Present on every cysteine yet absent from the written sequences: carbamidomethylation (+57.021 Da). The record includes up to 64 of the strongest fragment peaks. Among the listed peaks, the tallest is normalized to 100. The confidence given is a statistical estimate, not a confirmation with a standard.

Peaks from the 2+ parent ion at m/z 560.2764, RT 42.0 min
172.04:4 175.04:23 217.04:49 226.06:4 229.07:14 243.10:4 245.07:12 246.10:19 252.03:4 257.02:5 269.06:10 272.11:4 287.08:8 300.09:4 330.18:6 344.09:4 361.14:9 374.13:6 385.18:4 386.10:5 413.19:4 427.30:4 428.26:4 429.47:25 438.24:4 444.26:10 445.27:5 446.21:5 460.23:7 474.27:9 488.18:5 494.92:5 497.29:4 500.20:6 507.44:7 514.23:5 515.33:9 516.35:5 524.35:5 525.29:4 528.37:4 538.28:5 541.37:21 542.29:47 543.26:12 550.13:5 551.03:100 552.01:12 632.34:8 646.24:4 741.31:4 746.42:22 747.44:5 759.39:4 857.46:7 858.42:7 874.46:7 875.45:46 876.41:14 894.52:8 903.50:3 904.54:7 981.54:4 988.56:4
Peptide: MIENASIDAR - confident, 99%
Molecular formula: C45H78N14O17S; Monoisotopic mass: 1118.5390 Da; Matched intensity: 65%; Bonds covered: 8 of 9; Order not shown by the fragments: A5-S6
Fragment ions:
| m/z | ion |
|---|---|
| 175.04 | y1 |
| 217.04 | a2 |
| 229.07 | y2-NH3 |
| 245.07 | b2 |
| 246.10 | y2 |
| 361.14 | y3 |
| 374.13 | b3 |
| 438.24 | y8^2 |
| 460.23 | a4 |
| 474.27 | y4 |
| 488.18 | b4 |
| 541.37 | b5-H2O |
| 542.29 | b5-NH3 |
| 551.03 | prec-H2O^2 |
| 632.34 | y6 |
| 646.24 | b6 |
| 741.31 | b7-H2O |
| 746.42 | y7 |
| 747.44 | y7 iso1 |
| 759.39 | b7 |
| 858.42 | y8-NH3 |
| 874.46 | b8 |
| 875.45 | y8 |
| 876.41 | y8 iso1 |
| 988.56 | y9 |

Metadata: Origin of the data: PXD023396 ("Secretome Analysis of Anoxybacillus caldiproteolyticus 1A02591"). The sample was obtained from Thermaerobacillus caldiproteolyticus. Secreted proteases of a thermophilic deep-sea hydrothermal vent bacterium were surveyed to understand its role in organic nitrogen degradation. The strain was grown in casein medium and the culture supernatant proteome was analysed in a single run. The sample: strain: 1A02591; material: culture supernatant (secretome); medium: casein medium (0.3% casein, 0.2% yeast extract, artificial seawater, pH 7.5); time: 12 h growth at 55°C; extract: TCA/acetone precipitated proteins, trypsin digest; genome: JAEILW000000000. Proteins were subjected to digestion with trypsin. The instrument was LTQ Orbitrap Elite, and the fragmentation method was CID. Fragment m/z values are accurate only to about 0.5.